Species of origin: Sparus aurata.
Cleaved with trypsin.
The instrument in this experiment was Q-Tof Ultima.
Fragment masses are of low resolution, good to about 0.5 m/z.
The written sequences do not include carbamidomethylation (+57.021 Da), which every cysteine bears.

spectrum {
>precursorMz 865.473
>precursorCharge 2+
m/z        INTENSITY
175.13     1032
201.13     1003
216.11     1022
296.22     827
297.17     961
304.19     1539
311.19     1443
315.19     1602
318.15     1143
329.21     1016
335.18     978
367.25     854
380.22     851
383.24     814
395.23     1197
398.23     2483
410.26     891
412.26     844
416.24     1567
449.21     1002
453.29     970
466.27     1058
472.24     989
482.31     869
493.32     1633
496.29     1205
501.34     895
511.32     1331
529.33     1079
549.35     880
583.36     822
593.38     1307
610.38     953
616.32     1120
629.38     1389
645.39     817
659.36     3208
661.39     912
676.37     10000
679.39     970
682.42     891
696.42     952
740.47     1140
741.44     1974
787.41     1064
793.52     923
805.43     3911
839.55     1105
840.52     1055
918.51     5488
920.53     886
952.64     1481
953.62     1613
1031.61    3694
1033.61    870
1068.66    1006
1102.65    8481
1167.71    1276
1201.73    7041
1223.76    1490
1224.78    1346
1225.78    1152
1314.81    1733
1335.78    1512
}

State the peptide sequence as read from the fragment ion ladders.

The precursor ion (m/z 865.473, charge 2+) has a neutral mass of 1728.931 Da.

y ions in order from the C-terminus, measured from water plus a proton (19.018):
y1 175.13: +156.11 = R
y2 335.18: +160.05 = C(+57.02)
y3 466.27: +131.09 = M
y5 676.37: +210.10 = tentatively L/I + P, order unknown
y6 805.43: +129.06 = E
y7 918.51: +113.08 = L/I
y8 1031.61: +113.10 = L/I
y9 1102.65: +71.04 = A
y10 1201.73: +99.08 = V
y11 1314.81: +113.08 = L/I
From the last y ion to the intact peptide (MH+): 415.13 = an unresolved gap

b series, N-terminal end first, starting from the mass of a proton (1.007):
b2 201.13: +200.12 = tentatively A + E, or L/I + S, or T + V, order unknown
b3 315.19: +114.06 = N
b4 416.24: +101.05 = T
b5 529.33: +113.09 = L/I

Reading, N- to C-terminus: (200.12 Da)NTLVALLE(210.10 Da)MCR (unresolved stretches are given as masses). L stands for leucine or isoleucine, which have the same mass.

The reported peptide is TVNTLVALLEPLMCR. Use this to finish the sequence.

TV weighs 200.116, for the gap of 200.12.
PL weighs 210.137, for the gap of 210.10.
Peptide mass: 1728.927 Da (calculated).

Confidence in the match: very strong
Labelled peaks: 175.13 (y1) | 201.13 (b2) | 297.17 (b3-H2O) | 315.19 (b3) | 318.15 (y2-NH3) | 335.18 (y2) | 398.23 (b4-H2O) | 416.24 (b4) | 449.21 (y3-NH3) | 466.27 (y3) | 501.34 (a5) | 511.32 (b5-H2O) | 529.33 (b5) | 610.38 (b6-H2O) | 659.36 (y5-NH3) | 676.37 (y5) | 682.42 (b7-NH3) | 787.41 (y6-H2O) | 805.43 (y6) | 918.51 (y7) | 1031.61 (y8) | 1102.65 (y9) | 1201.73 (y10) | 1314.81 (y11)